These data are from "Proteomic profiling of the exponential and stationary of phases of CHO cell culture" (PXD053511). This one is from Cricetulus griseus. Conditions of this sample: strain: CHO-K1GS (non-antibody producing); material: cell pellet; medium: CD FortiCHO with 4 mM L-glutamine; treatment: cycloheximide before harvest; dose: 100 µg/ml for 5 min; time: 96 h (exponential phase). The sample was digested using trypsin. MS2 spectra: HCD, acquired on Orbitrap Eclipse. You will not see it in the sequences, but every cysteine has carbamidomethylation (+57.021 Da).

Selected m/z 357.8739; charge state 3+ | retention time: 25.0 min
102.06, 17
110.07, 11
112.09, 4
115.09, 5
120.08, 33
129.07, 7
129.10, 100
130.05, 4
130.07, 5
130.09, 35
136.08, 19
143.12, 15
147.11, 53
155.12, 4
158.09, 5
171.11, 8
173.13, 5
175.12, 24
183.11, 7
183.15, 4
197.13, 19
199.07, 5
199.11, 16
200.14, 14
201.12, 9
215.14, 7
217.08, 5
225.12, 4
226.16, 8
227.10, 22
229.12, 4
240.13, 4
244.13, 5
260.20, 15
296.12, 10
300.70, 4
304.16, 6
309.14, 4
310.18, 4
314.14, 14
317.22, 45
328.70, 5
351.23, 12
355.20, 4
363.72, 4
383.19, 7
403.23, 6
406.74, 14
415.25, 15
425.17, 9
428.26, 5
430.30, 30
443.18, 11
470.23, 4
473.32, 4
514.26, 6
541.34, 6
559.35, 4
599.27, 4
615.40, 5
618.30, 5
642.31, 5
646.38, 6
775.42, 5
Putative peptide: AKPESELGLK (99%)
Precursor error: +2.5 ppm | Explained intensity: 50% | Order taken from the database: A1-K2
Matched peaks: 147.11 is y1; 260.20 is y2; 317.22 is y3; 430.30 is y4; 559.35 is y5; 646.38 is y6; 775.42 is y7; 200.14 is b2; 642.31 is b6; 129.10 is y1-H2O; 130.09 is y1-NH3; 541.34 is y5-H2O; 183.11 is b2-NH3; 296.12 is int PES-H2O; 314.14 is int PES; 355.20 is int KPE; 443.18 is int PESE; 102.06 is imm E